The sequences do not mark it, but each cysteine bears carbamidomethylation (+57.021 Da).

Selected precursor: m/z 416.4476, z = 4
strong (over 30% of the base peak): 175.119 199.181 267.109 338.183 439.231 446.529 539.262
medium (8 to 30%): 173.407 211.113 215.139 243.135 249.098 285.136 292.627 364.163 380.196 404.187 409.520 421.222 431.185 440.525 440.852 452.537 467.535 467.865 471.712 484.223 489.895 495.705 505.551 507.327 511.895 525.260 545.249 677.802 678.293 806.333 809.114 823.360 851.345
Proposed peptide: LLEHFHEGNM(ox)TYR - 90%
Molecular formula: C73H107N21O22S | Theoretical neutral mass: 1661.7620 Da | Explained intensity: 38% | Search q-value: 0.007 | Observed mass: 1661.761 Da | Order not shown by the fragments: L1-N9
Fragment ions:
175.119: y1
199.181: a2
211.113: y3-H2O^2
338.183: y2
380.196: b6-H2O^2
421.222: y3-H2O
439.231: y3
539.262: b9^2

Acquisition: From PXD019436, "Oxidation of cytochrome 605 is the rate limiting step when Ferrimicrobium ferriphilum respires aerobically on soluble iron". The analysed material came from Ferrimicrobium acidiphilum DSM 19497. Recorded for this sample: strain: DSM 19497; material: cells. The protease used was trypsin. The peptide ions were fragmented by HCD; the mass spectrometer was Orbitrap Fusion.